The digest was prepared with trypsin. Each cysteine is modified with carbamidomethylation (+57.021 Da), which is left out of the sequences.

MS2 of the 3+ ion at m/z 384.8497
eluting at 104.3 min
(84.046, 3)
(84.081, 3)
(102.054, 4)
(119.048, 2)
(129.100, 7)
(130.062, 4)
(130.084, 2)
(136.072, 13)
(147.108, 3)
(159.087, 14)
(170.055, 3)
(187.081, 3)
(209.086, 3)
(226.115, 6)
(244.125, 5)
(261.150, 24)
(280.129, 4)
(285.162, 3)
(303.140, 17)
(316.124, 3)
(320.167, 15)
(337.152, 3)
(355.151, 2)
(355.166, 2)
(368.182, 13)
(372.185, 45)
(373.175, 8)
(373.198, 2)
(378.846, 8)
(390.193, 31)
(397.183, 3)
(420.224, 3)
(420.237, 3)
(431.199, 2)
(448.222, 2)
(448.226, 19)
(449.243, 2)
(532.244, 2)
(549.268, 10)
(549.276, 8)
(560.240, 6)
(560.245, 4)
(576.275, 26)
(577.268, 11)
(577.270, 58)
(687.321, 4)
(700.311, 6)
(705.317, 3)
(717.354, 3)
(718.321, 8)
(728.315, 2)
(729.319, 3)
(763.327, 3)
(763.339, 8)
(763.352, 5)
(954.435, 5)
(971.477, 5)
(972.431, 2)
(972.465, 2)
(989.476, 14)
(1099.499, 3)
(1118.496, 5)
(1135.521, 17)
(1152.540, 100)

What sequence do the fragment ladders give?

In neutral form, the 3+ precursor at m/z 384.8497 has a mass of 1151.527 Da.

y fragments, read from the C-terminus, starting with one water and one proton (19.018):
y? 390.193: +371.175 = an unassigned stretch
y? 576.275: +186.082 = W
y? 705.317: +129.042 = E
y? 989.476: +284.159 = possibly Q + R (order not shown)
Spacing between the final y ion and MH+: 163.06 = Y

The b ions, taken from the N-terminus, build up from a proton (1.007):
b2 320.167: +319.160 = possibly R + Y (order not shown)
b3 448.226: +128.059 = Q
b4 577.270: +129.044 = E
b5 763.352: +186.082 = W
Subtracting water and the last b ion from MH+: 371.17 = an unassigned stretch

The complement of y 989.476 lies 156.10 from b 320.167: R

From these steps alone: YRQEW<gap 371.175>.

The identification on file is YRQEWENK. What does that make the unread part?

371.175 Da is ENK, whose residues add up to 371.180.
The whole peptide comes to 1151.536 Da, against 1151.527 measured.

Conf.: confident, 99%
Fragment matches: 1152.540 is p, 577.270 is b4, 372.185 is y3-H2O, 390.193 is y3, 576.275 is y4, 448.226 is b3, 303.140 is b2-NH3, 320.167 is b2, 989.476 is y7, 549.276 is a4, 373.175 is y3-NH3, 378.846 is p-H2O(3+), 129.100 is y1-H2O, 971.477 is y7-H2O, 244.125 is y2-NH3, 763.352 is b5, 102.054 is E immonium, 280.129 is y4-NH3(2+), 560.245 is b4-NH3, 84.081 is K-NH3 immonium, 705.317 is y5, 420.237 is a3, 972.465 is y7-NH3, 431.199 is b3-NH3, 130.084 is y1-NH3